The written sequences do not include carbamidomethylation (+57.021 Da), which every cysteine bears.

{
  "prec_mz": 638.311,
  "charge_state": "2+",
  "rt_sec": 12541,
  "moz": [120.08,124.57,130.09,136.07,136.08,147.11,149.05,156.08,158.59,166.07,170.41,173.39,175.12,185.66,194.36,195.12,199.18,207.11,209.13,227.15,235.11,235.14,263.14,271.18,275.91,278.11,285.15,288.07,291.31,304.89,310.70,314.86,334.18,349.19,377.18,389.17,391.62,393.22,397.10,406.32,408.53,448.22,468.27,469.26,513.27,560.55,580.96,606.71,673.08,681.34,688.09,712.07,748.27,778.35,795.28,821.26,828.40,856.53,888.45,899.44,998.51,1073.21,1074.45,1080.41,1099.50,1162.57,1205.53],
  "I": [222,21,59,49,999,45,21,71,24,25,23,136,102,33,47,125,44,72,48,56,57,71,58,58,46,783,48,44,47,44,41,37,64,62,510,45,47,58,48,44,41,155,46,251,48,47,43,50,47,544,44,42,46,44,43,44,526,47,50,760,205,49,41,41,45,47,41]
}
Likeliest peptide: (carb)-AYVAFPDFFR, highly likely
PTMs: carbamylation on the N-terminus | Elemental formula: C63H82N14O15 | Calculated mass: 1274.6084 Da | Matched intensity: 68% | Bond coverage: 6 of 9 | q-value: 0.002
Interpreted peaks: 120.08 imm F, 136.08 imm Y, 175.12 y1, 235.14 internal-YV-CO, 263.14 internal-YV, 278.11 b2, 334.18 internal-YVA, 349.19 a3, 377.18 b3, 448.22 b4, 469.26 y3, 681.34 y5, 828.40 y6, 899.44 y7, 998.51 y8

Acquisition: Recorded for this sample: organism: human gut microbiota; material: fecal microbes (stool). Proteolysis: trypsin. The fragmentation method was HCD, and the measurements were made on Orbitrap Fusion.